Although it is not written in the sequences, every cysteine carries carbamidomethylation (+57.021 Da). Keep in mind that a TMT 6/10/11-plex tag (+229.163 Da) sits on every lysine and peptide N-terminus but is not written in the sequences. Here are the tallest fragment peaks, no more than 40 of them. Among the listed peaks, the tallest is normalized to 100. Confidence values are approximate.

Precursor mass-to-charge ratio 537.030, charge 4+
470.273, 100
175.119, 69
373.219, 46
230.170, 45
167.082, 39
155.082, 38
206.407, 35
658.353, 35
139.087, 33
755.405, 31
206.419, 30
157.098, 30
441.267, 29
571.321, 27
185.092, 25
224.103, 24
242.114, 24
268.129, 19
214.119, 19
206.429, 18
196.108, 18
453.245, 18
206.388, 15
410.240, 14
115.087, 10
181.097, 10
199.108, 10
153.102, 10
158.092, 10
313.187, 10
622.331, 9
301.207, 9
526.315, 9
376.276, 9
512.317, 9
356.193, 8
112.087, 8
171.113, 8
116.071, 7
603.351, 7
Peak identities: 175.119: y1 +R, 373.219: y3 +PT, 470.273: y4 +P, 571.321: y5 +T, 658.353: y6 +S, 755.405: y7 +P, 301.207: b1 +A, 158.092: y1-NH3, 356.193: y3-NH3, 453.245: y4-NH3, 441.267: b3-H3PO4, 526.315: b10-H3PO4++, 603.351: b12-H3PO4++, 155.082: internal-PG, 157.098: internal-GV, 167.082: internal-SP-H2O, 171.113: internal-TP-CO, 181.097: internal-TP-H2O, 185.092: internal-SP, 199.108: internal-TP, 214.119: internal-GGV, 224.103: internal-PGS-H2O, 242.114: internal-PGS, 112.087: imm(R-NH3), 230.170: cleaved tag
Candidate sequences:
1. AAS(ph)LRGGVGAPGSPSTPPTR 0.90
2. AASLRGGVGAPGS(ph)PSTPPTR 0.10
PTMs: phosphorylation on S3
Formula: C85[13C]4H151N27[15N]O31P
Calculated mass: 2144.0942 Da
Bonds covered: 7 of 19
Taxon: Homo sapiens
Order taken from the database: A2-S13, P18-T19

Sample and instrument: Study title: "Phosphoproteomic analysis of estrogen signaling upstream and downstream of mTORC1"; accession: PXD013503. The sample was obtained from Homo sapiens. Conditions of this sample: strain: MCF-7; material: cells; mixed conditions: estrogen; estrogen plus rapamycin. Note that the instrument was Q Exactive.